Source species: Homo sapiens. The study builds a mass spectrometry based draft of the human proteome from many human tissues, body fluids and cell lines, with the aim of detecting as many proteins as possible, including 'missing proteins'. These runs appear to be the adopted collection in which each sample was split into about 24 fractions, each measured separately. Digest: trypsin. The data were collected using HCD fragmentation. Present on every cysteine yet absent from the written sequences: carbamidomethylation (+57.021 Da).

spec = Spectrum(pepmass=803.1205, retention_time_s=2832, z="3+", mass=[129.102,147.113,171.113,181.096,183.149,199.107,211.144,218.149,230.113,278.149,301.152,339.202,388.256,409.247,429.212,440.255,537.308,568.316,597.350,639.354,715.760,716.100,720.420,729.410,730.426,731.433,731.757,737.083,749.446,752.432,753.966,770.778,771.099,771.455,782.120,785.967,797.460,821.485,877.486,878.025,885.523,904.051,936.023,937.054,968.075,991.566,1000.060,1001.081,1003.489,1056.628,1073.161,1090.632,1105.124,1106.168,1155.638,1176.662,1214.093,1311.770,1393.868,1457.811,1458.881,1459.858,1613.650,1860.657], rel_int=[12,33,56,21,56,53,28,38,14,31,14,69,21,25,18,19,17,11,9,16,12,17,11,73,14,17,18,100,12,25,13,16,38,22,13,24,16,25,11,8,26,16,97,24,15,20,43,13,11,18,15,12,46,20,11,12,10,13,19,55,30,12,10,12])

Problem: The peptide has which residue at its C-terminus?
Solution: K, lysine.

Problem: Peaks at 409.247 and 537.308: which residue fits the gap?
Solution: The step is 128.061; glutamine (Q) has residue mass 128.059 and matches it.

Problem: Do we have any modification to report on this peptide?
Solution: Yes, it bears oxidation on M13.

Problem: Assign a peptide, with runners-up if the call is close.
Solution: PTPIQTQAIPAIM(ox)SGRDLIGIAK 0.99

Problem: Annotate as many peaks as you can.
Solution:
y1: 147.113
y2: 218.149
y4: 388.256
y11: 1176.662
y14: 1457.811
y14^2: 729.410
y15^2: 785.967
y16^2: 821.485
y18^2: 936.023
y19^2: 1000.060
y21^2: 1105.124
y21^3: 737.083
y22^2: 1155.638
b2: 199.107
b4: 409.247
b5: 537.308
y1-H2O: 129.102
y14-H2O^2: 720.420
b2-H2O: 181.096
b3-H2O: 278.149
a2: 171.113
PI-CO internal: 183.149
PI internal: 211.144
QT internal: 230.113
TQA internal: 301.152
PIQ internal: 339.202
QTQA internal: 429.212